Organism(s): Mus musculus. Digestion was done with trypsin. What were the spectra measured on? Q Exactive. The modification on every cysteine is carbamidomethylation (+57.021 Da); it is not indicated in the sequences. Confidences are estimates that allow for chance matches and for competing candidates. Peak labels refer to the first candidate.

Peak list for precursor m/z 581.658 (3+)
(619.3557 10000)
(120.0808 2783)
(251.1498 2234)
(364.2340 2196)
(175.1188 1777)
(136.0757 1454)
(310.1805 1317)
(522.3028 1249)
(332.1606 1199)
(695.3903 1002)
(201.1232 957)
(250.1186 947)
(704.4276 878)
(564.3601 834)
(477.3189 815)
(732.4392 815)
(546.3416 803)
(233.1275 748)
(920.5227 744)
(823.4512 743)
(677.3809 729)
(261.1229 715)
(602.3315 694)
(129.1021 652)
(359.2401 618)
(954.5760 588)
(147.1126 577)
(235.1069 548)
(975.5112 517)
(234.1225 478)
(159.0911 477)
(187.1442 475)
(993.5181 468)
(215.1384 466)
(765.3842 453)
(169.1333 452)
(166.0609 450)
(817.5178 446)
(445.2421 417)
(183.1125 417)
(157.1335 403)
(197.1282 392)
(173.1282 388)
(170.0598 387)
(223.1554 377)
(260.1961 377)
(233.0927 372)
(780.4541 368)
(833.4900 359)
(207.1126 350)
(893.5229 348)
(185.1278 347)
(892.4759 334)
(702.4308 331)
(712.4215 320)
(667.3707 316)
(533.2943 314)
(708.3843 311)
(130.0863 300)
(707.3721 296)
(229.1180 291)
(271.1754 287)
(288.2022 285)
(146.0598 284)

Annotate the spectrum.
{"136.0757": "imm Y", "157.1335": "int AL-CO", "173.1282": "int IS-CO", "175.1188": "y1", "183.1125": "int IS-H2O", "185.1278": "int AL", "187.1442": "int TI-CO", "197.1282": "int TI-H2O", "201.1232": "int IS", "207.1126": "int YA-CO", "215.1384": "int TI", "223.1554": "a2", "233.1275": "int PY-CO", "235.1069": "int YA", "251.1498": "b2", "261.1229": "int PY", "271.1754": "y2-NH3", "288.2022": "y2", "310.1805": "y5++", "332.1606": "int ISM", "359.2401": "y3", "364.2340": "b3", "445.2421": "int IPYA", "477.3189": "b4", "522.3028": "y4", "546.3416": "b5-H2O", "602.3315": "y5-NH3", "619.3557": "y5", "677.3809": "b6-H2O", "695.3903": "b6", "732.4392": "y6", "823.4512": "b7", "833.4900": "y7", "892.4759": "b8-H2O", "920.5227": "y8", "993.5181": "b9-H2O"}

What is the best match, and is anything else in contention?
IHLISMQSTIPYALR (secure)

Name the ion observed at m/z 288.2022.
At m/z 288.2022 the ion is y2, which denotes the last 2 residues (LR), charge 1+.